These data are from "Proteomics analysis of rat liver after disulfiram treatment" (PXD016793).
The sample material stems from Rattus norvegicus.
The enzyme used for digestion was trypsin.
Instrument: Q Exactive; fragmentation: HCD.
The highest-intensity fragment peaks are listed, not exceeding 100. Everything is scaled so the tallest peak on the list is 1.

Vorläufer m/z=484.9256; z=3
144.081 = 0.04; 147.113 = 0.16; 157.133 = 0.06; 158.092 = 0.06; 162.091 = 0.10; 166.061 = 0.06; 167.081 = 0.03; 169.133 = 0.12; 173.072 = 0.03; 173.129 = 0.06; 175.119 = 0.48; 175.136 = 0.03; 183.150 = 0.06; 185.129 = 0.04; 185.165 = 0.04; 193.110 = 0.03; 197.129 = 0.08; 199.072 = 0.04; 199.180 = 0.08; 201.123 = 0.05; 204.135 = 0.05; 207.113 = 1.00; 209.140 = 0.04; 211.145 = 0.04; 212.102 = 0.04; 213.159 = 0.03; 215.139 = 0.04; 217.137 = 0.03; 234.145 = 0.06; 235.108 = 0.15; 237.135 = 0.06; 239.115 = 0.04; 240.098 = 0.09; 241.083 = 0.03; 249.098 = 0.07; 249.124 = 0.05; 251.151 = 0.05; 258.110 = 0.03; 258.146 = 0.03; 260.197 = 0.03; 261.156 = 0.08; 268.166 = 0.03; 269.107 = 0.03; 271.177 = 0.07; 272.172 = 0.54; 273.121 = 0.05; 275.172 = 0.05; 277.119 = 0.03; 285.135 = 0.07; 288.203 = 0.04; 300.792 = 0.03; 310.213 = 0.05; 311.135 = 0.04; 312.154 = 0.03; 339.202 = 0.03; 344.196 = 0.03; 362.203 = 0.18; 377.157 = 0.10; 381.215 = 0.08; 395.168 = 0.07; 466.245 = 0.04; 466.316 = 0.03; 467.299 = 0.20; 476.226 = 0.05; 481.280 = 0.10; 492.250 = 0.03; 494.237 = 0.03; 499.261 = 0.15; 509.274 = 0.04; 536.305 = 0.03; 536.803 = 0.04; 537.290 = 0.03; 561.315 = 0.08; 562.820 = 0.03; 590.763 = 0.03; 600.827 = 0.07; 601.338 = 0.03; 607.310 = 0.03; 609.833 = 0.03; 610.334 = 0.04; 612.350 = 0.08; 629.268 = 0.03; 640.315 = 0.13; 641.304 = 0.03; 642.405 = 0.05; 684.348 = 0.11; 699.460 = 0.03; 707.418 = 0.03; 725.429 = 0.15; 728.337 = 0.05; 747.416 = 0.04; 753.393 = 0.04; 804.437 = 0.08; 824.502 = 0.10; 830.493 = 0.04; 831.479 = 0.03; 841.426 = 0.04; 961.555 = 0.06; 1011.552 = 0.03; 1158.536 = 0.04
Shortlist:
1. SFEQHVLLHTGGK - 99%
PTMs: none
Mass error: +2.0 ppm
Intensity explained: 37%
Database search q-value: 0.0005
Organism: Rattus norvegicus
Residues the ladder does not order: S1-F2, E3-Q4
Identified fragments:
y1: 147.113
y2: 204.135
y3: 261.156
y4: 362.203
y5: 499.261
y6: 612.350
y7: 725.429
y8: 824.502
y9: 961.555
y9²⁺: 481.280
y11²⁺: 609.833
b2: 235.108
b5: 629.268
b6: 728.337
b7: 841.426
y4-H2O: 344.196
y7-H2O: 707.418
y10-H2O²⁺: 536.305
y10-NH3²⁺: 536.803
y11-H2O²⁺: 600.827
a2: 207.113
internal-EQH-H2O: 377.157
internal-EQH: 395.168
internal-EQHV: 494.237